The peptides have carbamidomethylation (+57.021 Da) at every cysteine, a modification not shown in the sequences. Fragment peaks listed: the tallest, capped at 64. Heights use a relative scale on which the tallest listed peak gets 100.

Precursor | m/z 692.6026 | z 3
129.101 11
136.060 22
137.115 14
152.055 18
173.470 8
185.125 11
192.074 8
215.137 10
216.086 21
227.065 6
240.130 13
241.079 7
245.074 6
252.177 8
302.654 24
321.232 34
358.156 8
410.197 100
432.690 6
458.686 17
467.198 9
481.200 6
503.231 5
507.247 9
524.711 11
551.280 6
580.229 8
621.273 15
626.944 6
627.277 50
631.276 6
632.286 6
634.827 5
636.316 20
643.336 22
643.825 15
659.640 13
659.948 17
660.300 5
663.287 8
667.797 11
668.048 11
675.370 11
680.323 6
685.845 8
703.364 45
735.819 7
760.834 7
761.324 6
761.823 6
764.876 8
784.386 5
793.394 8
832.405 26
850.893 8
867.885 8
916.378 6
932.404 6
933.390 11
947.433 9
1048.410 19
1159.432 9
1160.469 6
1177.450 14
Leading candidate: R[Label:13C(6)15N(4)]ENPPVEDS[Phospho]S[Phospho]DEDDK[Label:13C(6)15N(2)]R[Label:13C(6)15N(4)] (confidence 99%)
PTMs: a heavy SILAC label on R1, phosphorylation on S9, phosphorylation on S10, a heavy SILAC label on K15 and a heavy SILAC label on R16
Theoretical neutral mass: 2074.7876 Da
From protein: Dolichyl-diphosphooligosaccharide--protein glycosyltransferase subunit STT3B (STT3B, Q8TCJ2)
Species: Homo sapiens
Residues whose order the peaks leave open: R1-N3, S9-D11
Fragment assignments:
185.125  y1
321.232  y2
551.280  y4
680.323  y5
410.197  b3
507.247  b4
302.654  b5^2
703.364  b6
832.405  b7
947.433  b8
432.690  y7-98^2
675.370  a6

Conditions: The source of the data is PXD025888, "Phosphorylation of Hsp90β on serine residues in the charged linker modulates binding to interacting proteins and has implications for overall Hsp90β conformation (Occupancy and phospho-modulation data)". Organism(s): Homo sapiens. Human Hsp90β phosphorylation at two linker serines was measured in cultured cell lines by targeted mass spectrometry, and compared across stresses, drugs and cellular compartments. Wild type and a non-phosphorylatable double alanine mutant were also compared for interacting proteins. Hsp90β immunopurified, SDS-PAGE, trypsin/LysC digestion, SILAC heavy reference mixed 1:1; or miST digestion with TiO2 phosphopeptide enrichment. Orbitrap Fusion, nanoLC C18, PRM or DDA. Acquisition instrument: Orbitrap Fusion.